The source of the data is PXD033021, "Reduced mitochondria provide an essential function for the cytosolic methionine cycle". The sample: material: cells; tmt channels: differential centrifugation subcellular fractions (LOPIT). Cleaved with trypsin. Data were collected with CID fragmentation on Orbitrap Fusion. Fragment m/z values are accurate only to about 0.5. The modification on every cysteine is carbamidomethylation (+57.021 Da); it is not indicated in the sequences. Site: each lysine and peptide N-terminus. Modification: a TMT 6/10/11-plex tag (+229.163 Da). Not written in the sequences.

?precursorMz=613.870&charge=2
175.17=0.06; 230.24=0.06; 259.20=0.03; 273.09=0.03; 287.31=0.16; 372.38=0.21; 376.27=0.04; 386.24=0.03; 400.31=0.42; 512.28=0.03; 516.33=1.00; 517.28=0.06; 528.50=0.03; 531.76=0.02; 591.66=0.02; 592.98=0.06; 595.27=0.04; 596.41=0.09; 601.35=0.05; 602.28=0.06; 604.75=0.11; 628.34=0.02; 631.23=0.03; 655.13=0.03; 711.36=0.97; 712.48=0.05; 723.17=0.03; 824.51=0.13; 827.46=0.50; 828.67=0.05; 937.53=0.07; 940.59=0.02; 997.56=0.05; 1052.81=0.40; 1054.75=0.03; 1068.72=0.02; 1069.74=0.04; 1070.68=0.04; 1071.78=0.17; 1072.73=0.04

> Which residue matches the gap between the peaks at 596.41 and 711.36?
Difference 114.95, in line with aspartate (D) (residue mass 115.03).

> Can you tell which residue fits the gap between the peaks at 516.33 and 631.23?
The match is aspartate (D): gap 114.90, residue mass 115.03.

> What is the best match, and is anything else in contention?
GIPVDLLDR [almost certain]

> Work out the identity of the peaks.
175.17  y(1)
516.33  y(4)
631.23  y(5)
827.46  y(7)
940.59  y(8)
287.31  b(1)
400.31  b(2)
596.41  b(4)
711.36  b(5)
824.51  b(6)
937.53  b(7)
1052.81  b(8)
273.09  y(2)-NH3
386.24  y(3)-NH3
259.20  a(1)
372.38  a(2)
604.75  precursor-H2O^2
517.28  y(4) iso1

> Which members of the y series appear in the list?
y1, y4, y5, y7 and y8.

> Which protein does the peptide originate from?
DNA helicase (PAPYR_892, A0ABQ8UX00), residues 1646 to 1654.

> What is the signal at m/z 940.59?
The m/z 940.59 peak is y(8), meaning the last 8 residues (IPVDLLDR), charge 1+.